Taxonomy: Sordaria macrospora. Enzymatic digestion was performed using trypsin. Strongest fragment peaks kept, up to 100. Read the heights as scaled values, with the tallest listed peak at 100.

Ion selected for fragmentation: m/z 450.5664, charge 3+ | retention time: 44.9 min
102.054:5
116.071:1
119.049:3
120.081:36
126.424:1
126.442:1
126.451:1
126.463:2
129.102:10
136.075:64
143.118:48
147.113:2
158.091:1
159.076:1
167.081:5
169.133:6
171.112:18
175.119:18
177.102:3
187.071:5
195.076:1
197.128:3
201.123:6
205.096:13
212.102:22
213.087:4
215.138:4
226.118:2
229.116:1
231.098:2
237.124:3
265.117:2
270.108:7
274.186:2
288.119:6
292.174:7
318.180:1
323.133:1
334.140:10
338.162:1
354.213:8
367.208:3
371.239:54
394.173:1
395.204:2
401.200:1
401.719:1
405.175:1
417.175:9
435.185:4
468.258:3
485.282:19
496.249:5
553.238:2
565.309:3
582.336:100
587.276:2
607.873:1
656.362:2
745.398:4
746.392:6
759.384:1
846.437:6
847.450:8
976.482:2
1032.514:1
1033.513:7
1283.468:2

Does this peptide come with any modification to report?
No modification to report.

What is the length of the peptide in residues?
Peptide length = 12 residues.

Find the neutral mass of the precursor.
Result 1348.677 Da; calc: (m/z − 1.00728) × 3.

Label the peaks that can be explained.
* 175.119 = y1 +R
* 274.186 = y2 +V
* 371.239 = y3 +P
* 485.282 = y4 +N
* 582.336 = y5 +P
* 745.398 = y6 +Y
* 1032.514 = y9 +GET
* 171.112 = b2 +AV
* 318.180 = b3 +F
* 158.091 = y1-NH3
* 354.213 = y3-NH3
* 468.258 = y4-NH3
* 565.309 = y5-NH3
* 587.276 = b6-H2O
* 143.118 = a2
* 159.076 = int. GE-CO
* 169.133 = int. PV-CO
* 177.102 = int. FG-CO
* 187.071 = int. GE
* 197.128 = int. PV
* 205.096 = int. FG
* 212.102 = int. PN
* 213.087 = int. ET-H2O
* 231.098 = int. ET
* 237.124 = int. TY-CO
* 265.117 = int. TY
* 270.108 = int. GET-H2O
* 288.119 = int. GET
* 334.140 = int. FGE
* 435.185 = int. FGET
* 102.054 = imm E
* 120.081 = imm F
* 136.075 = imm Y

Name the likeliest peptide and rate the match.
AVFGETYPNPVR (prob. 99%)

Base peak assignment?
The peak at m/z 582.336 is y5: the last 5 residues (PNPVR), charge 1+.

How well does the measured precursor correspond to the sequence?
Since the calculated m/z is 450.5665, the error works out to -0.1 ppm.